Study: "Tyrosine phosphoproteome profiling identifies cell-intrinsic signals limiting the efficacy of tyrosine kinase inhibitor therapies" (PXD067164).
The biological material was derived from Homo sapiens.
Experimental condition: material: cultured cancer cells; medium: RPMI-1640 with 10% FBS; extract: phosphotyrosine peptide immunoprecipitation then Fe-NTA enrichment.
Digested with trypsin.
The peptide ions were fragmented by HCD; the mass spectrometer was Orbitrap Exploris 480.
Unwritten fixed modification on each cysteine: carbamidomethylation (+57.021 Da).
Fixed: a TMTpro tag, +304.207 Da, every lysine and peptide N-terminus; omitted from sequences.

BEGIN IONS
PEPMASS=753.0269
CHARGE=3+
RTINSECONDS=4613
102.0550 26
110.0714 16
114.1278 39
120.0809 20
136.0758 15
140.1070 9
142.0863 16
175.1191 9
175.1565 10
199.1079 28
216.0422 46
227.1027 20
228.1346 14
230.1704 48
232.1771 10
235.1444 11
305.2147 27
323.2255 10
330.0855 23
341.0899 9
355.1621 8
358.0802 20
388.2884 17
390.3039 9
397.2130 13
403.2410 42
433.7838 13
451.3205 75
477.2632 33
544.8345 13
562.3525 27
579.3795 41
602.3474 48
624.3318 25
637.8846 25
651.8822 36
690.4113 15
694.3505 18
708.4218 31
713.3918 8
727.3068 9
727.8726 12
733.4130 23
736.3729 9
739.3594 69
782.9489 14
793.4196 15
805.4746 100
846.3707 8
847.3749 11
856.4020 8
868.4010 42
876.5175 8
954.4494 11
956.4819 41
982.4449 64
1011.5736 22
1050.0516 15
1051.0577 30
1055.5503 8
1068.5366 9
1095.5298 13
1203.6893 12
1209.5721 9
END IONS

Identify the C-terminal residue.
Lysine (K)

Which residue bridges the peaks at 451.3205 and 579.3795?
For a gap of 128.0590, the match is glutamine (Q), with residue mass 128.0586.

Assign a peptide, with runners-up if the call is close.
GDFDENLNY(+79.97)PEQK
Match probability: 0.99

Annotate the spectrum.
y4 805.4746, y1 451.3205, b4 739.3594, b6 982.4449, immonium Y(ph) 216.0422, y4²⁺ 403.2410, b5 868.4010, y2 579.3795, b2 477.2632, y3 708.4218, int PE-CO 199.1079, y2-NH3 562.3525, intact tag 305.2147, immonium E 102.0550, b3 624.3318, int NY(+79.97)-CO 330.0855, immonium F 120.0809, int PE 227.1027, int NY(+79.97) 358.0802, y3-H2O 690.4113, immonium Y 136.0758, int NL 228.1346, b7 1095.5298, a6 954.4494, int Y(+79.97)P 341.0899, b8 1209.5721, int PEQ 355.1621